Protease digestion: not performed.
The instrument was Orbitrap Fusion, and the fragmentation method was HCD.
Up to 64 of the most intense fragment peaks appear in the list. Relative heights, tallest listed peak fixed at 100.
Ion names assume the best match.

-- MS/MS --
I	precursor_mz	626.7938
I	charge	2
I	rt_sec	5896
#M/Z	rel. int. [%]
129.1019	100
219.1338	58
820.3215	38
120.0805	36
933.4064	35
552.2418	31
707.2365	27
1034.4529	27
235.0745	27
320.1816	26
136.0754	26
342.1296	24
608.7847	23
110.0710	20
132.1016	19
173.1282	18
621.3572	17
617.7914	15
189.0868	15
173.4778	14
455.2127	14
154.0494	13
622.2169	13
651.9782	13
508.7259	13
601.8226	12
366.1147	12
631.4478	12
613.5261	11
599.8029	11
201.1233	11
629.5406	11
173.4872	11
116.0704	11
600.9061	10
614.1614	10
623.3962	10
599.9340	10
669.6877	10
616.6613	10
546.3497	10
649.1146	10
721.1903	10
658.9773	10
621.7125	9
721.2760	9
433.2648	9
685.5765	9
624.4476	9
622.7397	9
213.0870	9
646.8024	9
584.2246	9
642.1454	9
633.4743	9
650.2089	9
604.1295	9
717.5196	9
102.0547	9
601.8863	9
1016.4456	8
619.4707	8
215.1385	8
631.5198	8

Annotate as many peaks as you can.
{"132.1016": "y1 +L", "219.1338": "y2 +S", "320.1816": "y3 +T", "433.2648": "y4 +L", "546.3497": "y5 +L", "235.0745": "b2 +SM(+15.99)", "366.1147": "b3 +M", "707.2365": "b6 +PDE", "820.3215": "b7 +L", "933.4064": "b8 +L", "1034.4529": "b9 +T", "201.1233": "y2-18", "1016.4456": "b9-18", "617.7914": "precursor-18^2", "342.1296": "int(PDE)", "455.2127": "int(PDEL)", "102.0547": "imm. E"}

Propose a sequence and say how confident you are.
SM(+15.99)MPDELLTSL (95%)